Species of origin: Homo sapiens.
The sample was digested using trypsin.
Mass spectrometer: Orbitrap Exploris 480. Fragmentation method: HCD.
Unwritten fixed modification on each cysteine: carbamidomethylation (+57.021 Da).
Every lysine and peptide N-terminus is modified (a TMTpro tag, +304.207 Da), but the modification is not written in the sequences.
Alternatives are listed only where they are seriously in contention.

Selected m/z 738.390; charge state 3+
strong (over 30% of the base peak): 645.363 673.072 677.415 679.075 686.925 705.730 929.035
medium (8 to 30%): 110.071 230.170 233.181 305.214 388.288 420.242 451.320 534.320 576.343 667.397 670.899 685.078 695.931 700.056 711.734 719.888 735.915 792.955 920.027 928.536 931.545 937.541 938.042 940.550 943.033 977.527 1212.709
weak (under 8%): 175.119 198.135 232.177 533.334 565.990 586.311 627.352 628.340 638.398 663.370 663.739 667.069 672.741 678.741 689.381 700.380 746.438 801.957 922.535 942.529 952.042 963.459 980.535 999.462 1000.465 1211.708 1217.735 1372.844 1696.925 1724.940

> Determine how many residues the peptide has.
10 amino acid residues.

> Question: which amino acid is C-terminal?
K = lysine.

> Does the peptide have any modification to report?
Yes, the peptide has phosphorylation on S3 and phosphorylation on S7.

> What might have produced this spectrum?
DRS(+79.97)PPKS(+79.97)PEK, probability 99%

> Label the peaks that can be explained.
tag ion 305.214 | b1 420.242 | y1 451.320 | b2 576.343 | y6-H3PO4(2+) 638.398 | b3-H3PO4 645.363 | y3 677.415 | y7-H3PO4(2+) 686.925 | precursor-H3PO4(3+) 705.730 | b7-H3PO4(2+) 719.888 | y7(2+) 735.915 | y4-H3PO4 746.438 | y7-H3PO4 1372.844

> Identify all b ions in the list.
b1 and b2.